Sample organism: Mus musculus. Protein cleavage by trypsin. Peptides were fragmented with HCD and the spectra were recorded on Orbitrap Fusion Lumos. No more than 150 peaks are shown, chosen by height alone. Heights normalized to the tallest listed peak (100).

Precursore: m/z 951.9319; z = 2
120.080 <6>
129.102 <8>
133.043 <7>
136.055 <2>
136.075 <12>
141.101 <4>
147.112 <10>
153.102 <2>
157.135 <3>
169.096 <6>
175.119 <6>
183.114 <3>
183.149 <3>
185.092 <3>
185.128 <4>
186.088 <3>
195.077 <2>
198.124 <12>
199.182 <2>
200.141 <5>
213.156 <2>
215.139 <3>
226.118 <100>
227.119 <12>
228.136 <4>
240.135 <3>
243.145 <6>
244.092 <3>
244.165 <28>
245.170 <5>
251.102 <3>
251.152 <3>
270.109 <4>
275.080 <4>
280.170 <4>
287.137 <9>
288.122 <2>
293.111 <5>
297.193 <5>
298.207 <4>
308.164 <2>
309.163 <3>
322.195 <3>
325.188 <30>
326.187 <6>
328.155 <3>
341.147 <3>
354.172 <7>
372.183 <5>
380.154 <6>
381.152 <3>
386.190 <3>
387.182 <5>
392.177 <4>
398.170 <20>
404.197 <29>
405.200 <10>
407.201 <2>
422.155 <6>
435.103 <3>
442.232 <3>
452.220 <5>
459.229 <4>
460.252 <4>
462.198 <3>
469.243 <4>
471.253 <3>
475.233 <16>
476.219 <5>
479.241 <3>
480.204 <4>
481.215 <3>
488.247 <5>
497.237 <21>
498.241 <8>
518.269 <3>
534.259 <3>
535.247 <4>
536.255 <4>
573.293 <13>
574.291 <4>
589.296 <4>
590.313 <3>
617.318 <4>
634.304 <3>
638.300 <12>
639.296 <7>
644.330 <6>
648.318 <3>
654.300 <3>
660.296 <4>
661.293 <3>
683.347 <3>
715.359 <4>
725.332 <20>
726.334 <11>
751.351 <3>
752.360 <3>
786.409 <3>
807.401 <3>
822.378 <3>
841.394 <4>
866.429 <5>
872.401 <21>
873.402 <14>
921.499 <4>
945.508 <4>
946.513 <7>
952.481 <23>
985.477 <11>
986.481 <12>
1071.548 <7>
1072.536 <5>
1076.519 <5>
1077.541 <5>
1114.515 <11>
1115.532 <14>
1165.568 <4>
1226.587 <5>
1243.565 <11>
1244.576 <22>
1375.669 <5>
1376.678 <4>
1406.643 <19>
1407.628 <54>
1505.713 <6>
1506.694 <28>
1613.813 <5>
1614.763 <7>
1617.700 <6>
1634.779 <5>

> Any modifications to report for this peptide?
Yes. Mods: carbamidomethylation on C14.

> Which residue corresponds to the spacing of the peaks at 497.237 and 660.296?
The gap is 163.059, which matches tyrosine (Y), residue mass 163.063.

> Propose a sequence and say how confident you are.
GDPQVYEELFSYAC[Carbamidomethyl]PK
Assignment confidence: 0.99

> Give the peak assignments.
| m/z | ion |
|---|---|
| 147.112 | y1 +K |
| 244.165 | y2 +P |
| 404.197 | y3 +C[Carbamidomethyl] |
| 475.233 | y4 +A |
| 638.300 | y5 +Y |
| 725.332 | y6 +S |
| 872.401 | y7 +F |
| 985.477 | y8 +L |
| 1114.515 | y9 +E |
| 1243.565 | y10 +E |
| 1406.643 | y11 +Y |
| 1505.713 | y12 +V |
| 270.109 | b3 +GDP |
| 398.170 | b4 +Q |
| 497.237 | b5 +V |
| 660.296 | b6 +Y |
| 129.102 | y1-H2O |
| 386.190 | y3-H2O |
| 380.154 | b4-H2O |
| 480.204 | b5-NH3 |
| 469.243 | a5 |
| 325.188 | PQV internal |
| 341.147 | DPQ internal |
| 422.155 | YEE internal |
| 120.080 | Imm-F |
| 133.043 | Imm-C(cam) |
| 136.075 | Imm-Y |
| 245.170 | y2 isotope |
| 405.200 | y3 isotope |
| 498.241 | b5 isotope |
| 661.293 | b6 isotope |
| 726.334 | y6 isotope |
| 873.402 | y7 isotope |
| 986.481 | y8 isotope |

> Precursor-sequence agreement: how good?
The deviation from the calculated m/z of 951.9326 is -0.7 ppm.

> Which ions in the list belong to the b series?
b3, b4, b5 and b6.

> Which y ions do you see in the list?
y1, y2, y3, y4, y5, y6, y7, y8, y9, y10, y11 and y12.